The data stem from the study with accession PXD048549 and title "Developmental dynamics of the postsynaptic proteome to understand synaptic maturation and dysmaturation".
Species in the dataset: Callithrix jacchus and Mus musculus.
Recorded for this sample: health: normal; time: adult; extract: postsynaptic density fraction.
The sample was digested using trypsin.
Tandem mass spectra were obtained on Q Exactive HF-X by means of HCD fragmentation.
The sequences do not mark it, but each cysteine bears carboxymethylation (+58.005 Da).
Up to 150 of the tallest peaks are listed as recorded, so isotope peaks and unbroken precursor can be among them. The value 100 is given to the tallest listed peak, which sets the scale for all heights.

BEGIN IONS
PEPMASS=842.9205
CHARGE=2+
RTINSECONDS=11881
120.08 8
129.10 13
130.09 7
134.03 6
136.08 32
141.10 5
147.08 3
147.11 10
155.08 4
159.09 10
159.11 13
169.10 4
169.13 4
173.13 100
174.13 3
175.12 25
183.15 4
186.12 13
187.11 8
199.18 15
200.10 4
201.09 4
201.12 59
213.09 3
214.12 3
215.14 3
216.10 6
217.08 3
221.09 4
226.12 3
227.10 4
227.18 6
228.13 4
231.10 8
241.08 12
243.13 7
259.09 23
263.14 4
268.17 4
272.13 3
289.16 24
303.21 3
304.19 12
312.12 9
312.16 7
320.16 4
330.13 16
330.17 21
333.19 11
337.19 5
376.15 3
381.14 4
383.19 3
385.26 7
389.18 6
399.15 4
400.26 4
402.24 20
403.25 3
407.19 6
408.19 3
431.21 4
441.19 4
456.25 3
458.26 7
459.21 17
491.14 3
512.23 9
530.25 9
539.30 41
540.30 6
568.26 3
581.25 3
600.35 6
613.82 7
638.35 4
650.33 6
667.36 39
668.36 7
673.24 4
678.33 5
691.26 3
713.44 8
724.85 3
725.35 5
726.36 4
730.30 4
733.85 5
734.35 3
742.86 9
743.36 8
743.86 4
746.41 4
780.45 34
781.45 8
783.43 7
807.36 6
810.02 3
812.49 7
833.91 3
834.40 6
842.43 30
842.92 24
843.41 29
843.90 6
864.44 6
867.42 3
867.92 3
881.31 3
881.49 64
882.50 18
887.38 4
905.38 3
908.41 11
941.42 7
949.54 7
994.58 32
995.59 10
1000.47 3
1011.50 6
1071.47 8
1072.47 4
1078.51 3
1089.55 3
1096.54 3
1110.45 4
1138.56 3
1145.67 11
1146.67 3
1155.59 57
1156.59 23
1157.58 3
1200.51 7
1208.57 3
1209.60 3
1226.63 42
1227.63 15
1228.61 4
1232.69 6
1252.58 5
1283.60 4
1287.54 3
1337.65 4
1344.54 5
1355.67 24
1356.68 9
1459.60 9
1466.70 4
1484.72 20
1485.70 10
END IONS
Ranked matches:
1. SIEEACLTLQHLNR (confidence 99%)
Modifications: only the fixed ones
Molecular formula: C70H117N21O25S
Calculated monoisotopic mass: 1683.8250 Da
Order not fixed by the main ion series: S1-I2
Peak identities: 173.13 [a2], 174.13 [a2 isotope], 175.12 [y1], 201.09 [EA internal], 201.12 [b2], 215.14 [LT internal], 228.13 [LN internal], 231.10 [EE-CO internal], 241.08 [EE-H2O internal], 243.13 [IE internal], 259.09 [EE internal], 272.13 [y2-NH3], 289.16 [y2], 312.12 [EEA-H2O internal], 312.16 [b3-H2O], 330.13 [EEA internal], 330.17 [b3], 376.15 [CLT internal], 402.24 [y3], 403.25 [y3 isotope], 441.19 [b4-H2O], 459.21 [b4], 491.14 [EEAC internal], 512.23 [b5-H2O], 530.25 [b5], 539.30 [y4], 540.30 [y4 isotope], 613.82 [y10++], 650.33 [y5-NH3], 667.36 [y5], 673.24 [b6-H2O], 678.33 [y11++], 691.26 [b6], 742.86 [y12++], 743.36 [y12++ isotope], 743.86 [y12++ 2nd isotope], 780.45 [y6], 781.45 [y6 isotope], 833.91 [p-H2O++], 842.92 [p++], 881.49 [y7], 882.50 [y7 isotope], 887.38 [b8-H2O], 905.38 [b8], 994.58 [y8], 995.59 [y8 isotope], 1000.47 [b9-H2O], 1138.56 [y9-NH3], 1155.59 [y9], 1156.59 [y9 isotope], 1209.60 [y10-NH3], 1226.63 [y10], 1227.63 [y10 isotope], 1283.60 [b11], 1337.65 [y11-H2O], 1355.67 [y11], 1356.68 [y11 isotope], 1466.70 [y12-H2O], 1484.72 [y12]